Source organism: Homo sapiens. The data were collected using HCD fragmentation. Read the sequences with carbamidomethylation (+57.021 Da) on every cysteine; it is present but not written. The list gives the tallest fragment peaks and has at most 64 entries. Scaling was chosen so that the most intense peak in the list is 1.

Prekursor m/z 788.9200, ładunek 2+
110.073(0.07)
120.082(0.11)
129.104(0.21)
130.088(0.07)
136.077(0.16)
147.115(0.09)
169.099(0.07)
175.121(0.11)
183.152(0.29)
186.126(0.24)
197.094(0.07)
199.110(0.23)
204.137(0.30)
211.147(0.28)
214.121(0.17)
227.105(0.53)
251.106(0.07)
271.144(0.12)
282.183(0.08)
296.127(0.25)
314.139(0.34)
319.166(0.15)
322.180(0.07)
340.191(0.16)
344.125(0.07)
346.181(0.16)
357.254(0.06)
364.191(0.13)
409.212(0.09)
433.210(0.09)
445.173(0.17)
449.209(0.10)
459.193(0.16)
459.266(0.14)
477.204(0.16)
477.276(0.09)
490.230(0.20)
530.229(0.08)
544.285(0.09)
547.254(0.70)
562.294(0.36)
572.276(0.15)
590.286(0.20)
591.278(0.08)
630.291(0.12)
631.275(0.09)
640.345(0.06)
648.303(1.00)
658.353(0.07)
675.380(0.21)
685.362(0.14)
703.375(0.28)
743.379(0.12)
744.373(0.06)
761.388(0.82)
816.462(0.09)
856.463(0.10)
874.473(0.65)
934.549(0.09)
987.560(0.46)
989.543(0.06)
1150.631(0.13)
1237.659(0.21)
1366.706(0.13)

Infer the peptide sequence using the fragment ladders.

Precursor: m/z 788.9200; charge: 2+; neutral mass: 1575.825 Da.

y ladder as read from the C-terminus, with water plus a proton (19.018) as the base:
y1 147.115: +128.097 = K
y2 204.137: +57.022 = G
y3 319.166: +115.029 = D
y4 433.210: +114.044 = N
y5 490.230: +57.020 = G
y6 547.254: +57.024 = G
y7 648.303: +101.049 = T
y8 761.388: +113.085 = L/I
y9 874.473: +113.085 = L/I
y10 987.560: +113.087 = L/I
y11 1150.631: +163.071 = Y
y12 1237.659: +87.028 = S
y13 1366.706: +129.047 = E
Spacing between the final y ion and MH+: 210.13 = possibly L/I + P (order not shown)

From a start of one proton (1.007), the b ions read from the N-terminal end:
b2 211.147: +210.140 = possibly L/I + P (order not shown)
b3 340.191: +129.044 = E
b5 590.286: +250.095 = possibly S + Y (order not shown)
b6 703.375: +113.089 = L/I
b7 816.462: +113.087 = L/I

Putting the steps together: [210.140 Da]ESYLLLTGGNDGK. This is not a full sequence. L stands for leucine or isoleucine, which have the same mass.

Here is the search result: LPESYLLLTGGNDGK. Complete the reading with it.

LP accounts for the 210.140 gap (calc. 210.137).
The peptide's calculated mass is 1575.814 Da.

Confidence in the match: 99%
Identified fragments:
ion	m/z
y1-H2O	129.104
y1-NH3	130.088
immonium Y	136.077
y1	147.115
a2	183.152
y2-H2O	186.126
int(PE-CO)	199.110
y2	204.137
b2	211.147
int(PE)	227.105
int(SY)	251.106
int(PES-H2O)	296.127
int(PES)	314.139
y3	319.166
b3-H2O	322.180
b3	340.191
int(GGND)	344.125
int(SYL-H2O)	346.181
int(SYL)	364.191
b4-H2O	409.212
y4	433.210
int(PESY)	477.204
int(SYLL)	477.276
y5	490.230
y6-NH3	530.229
y6	547.254
a5	562.294
b5-H2O	572.276
b5	590.286
y7-H2O	630.291
y7-NH3	631.275
y7	648.303
a6	675.380
b6-H2O	685.362
b6	703.375
y8-H2O	743.379
y8	761.388
b7	816.462
y9-H2O	856.463
y9	874.473
y10	987.560
y11	1150.631
y12	1237.659
y13	1366.706